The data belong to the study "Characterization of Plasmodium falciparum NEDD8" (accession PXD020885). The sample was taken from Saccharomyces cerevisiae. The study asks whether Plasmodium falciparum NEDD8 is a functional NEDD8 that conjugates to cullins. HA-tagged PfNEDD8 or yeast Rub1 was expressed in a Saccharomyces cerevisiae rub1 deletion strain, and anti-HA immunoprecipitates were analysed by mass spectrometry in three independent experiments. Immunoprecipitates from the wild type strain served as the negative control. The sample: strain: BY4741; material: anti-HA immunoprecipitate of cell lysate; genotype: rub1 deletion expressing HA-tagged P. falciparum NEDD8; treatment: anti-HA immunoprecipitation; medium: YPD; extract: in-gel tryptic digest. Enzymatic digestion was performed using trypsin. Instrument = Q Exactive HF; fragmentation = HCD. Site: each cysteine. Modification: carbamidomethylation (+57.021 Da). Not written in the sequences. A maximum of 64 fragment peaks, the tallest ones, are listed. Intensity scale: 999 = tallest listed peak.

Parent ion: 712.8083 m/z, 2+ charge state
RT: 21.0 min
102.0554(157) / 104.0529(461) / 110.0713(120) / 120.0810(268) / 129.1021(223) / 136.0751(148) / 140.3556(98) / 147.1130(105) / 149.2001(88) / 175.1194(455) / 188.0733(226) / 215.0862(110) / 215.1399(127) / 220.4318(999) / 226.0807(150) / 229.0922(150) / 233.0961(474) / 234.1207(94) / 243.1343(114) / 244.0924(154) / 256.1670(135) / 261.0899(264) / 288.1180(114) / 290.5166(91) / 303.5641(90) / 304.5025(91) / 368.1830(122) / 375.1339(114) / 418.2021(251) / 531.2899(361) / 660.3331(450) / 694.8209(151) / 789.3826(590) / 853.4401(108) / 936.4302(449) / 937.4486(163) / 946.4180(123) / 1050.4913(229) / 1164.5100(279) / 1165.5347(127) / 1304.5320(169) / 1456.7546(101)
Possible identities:
1. MENNFEEINER [99%]
Mods: none
Molecular formula: C58H89N17O23S
Theoretical neutral mass: 1423.6038 Da
Error: -1.2 ppm
Cleavages seen: 8 of 10
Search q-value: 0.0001
Precursor neutral mass: 1423.602 Da
Ion assignments:
* 175.12 = y1
* 418.20 = y3
* 531.29 = y4
* 660.33 = y5
* 789.38 = y6
* 936.43 = y7
* 1050.49 = y8
* 1164.51 = y9
* 261.09 = b2
* 375.13 = b3
* 233.10 = a2
* 215.14 = int(EI-28)
* 226.08 = int(EN-18)
* 229.09 = int(NN)
* 243.13 = int(EI)
* 244.09 = int(EN)
* 102.06 = immonium E
* 104.05 = immonium M
* 120.08 = immonium F